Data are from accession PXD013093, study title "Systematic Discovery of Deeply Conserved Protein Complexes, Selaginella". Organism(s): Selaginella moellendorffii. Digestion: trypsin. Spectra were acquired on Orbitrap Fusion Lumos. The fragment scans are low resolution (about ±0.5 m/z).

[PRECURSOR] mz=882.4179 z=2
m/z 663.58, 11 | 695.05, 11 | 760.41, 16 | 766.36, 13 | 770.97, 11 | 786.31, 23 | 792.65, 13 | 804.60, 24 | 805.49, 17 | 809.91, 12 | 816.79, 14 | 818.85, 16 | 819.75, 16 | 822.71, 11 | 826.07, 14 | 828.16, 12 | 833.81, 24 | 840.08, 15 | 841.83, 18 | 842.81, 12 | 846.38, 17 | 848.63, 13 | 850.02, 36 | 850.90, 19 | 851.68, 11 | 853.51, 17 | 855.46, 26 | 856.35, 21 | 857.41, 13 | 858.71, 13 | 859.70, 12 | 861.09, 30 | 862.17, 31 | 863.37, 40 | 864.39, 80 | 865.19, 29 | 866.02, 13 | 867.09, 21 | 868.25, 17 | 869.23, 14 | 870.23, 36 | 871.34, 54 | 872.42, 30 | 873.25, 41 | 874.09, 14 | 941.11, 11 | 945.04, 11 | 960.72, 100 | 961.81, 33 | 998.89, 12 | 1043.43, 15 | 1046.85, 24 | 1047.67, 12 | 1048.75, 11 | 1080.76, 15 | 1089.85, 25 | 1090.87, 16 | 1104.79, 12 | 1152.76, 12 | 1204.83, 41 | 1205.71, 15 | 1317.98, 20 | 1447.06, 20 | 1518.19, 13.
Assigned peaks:
  663.58 y5
  792.65 y6
  863.37 y7
  960.72 y8
  1089.85 y9
  1204.83 y10
  1317.98 y11
  1447.06 y12
  804.60 b7
  873.25 precursor-H2O^2
  961.81 y8+i
  1090.87 y9+i
  1205.71 y10+i
Proposed sequence: M[Oxidation]VAELDEPAEQNFVR
Est. probability: 99%
Theoretical neutral mass: 1762.8196 Da; Precursor mass error: +0.9 ppm; Intensity explained: 29%; Bonds covered: 8 of 14; Neutral mass: 1762.821 Da; Residues the ladder does not order: M1-A3, Q11-R15